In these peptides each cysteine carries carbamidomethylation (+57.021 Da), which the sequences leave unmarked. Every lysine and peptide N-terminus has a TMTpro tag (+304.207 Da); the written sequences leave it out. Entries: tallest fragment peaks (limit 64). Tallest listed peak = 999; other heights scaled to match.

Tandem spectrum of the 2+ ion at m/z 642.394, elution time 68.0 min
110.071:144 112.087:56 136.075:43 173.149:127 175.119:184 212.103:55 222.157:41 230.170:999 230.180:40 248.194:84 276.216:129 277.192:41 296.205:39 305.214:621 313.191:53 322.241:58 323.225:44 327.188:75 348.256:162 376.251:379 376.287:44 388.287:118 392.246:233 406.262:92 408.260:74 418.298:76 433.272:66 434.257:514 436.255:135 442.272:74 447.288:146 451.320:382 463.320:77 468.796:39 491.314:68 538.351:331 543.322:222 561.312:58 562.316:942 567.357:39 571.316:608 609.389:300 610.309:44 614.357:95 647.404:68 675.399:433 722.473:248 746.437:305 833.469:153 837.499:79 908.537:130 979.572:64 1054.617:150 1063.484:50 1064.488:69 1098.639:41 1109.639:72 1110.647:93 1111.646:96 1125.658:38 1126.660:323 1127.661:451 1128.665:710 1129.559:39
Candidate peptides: {"AADIASK": 0.99}
Chemical formula: C44[13C]14H100N10[15N]4O17
Calculated mass: 1282.7742 Da
Intensity explained: 40%
Protein match: Probable bifunctional dTTP/UTP pyrophosphatase/methyltransferase protein (ASMTL, O95671)
Residues: 321-327
Assigned peaks: 305.214 tag ion, 348.256 a1, 376.251 b1, 447.288 b2, 451.320 y1, 538.351 y2, 562.316 b3, 609.389 y3, 647.404 a4, 675.399 b4, 722.473 y4, 746.437 b5, 833.469 b6, 837.499 y5, 908.537 y6

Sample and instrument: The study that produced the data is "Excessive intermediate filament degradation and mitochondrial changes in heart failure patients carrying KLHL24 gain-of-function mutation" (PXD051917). The material is from Homo sapiens. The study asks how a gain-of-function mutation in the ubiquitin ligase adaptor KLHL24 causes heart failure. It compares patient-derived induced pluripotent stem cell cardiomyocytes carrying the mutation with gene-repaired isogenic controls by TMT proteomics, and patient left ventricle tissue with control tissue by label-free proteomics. Proteins were proteolysed with trypsin. The fragmentation method was HCD, and the measurements were made on Orbitrap Exploris 480.